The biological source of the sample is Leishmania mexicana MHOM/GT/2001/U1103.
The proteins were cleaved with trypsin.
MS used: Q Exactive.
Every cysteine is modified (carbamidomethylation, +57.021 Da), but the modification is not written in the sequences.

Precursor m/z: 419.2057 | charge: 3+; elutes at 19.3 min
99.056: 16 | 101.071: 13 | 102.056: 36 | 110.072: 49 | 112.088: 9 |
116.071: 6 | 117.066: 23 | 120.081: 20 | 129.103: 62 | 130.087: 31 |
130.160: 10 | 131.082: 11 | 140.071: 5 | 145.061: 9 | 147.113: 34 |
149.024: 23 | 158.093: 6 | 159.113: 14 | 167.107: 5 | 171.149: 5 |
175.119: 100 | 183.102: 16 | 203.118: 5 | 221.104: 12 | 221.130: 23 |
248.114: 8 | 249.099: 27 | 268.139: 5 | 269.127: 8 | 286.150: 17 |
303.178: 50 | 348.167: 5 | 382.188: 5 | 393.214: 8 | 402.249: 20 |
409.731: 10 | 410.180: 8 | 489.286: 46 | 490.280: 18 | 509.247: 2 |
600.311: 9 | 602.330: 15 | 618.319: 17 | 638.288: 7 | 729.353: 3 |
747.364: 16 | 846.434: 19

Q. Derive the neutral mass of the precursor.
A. From (m/z − 1.00728) × 3 we get 1254.595 Da.

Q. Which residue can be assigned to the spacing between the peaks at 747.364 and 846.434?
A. The gap comes to 99.070. The residue that fits is valine (V), residue mass 99.068.

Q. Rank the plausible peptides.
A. GSQHVEESVQR
How sure: high, 99%

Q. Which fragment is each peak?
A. 101.071 is Imm-Q, 102.056 is Imm-E, 110.072 is Imm-H, 112.088 is Imm-R-17, 117.066 is a2, 145.061 is b2, 158.093 is y1-17, 175.119 is y1, 286.150 is y2-17, 303.178 is y2, 402.249 is y3, 410.180 is b4, 509.247 is b5, 600.311 is y5-18, 618.319 is y5, 638.288 is b6, 729.353 is y6-18, 747.364 is y6, 846.434 is y7

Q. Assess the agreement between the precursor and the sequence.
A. The calculated value is m/z 419.2057, and the resulting error is 0.0 ppm.

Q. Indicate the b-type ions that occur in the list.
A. b2, b4, b5 and b6.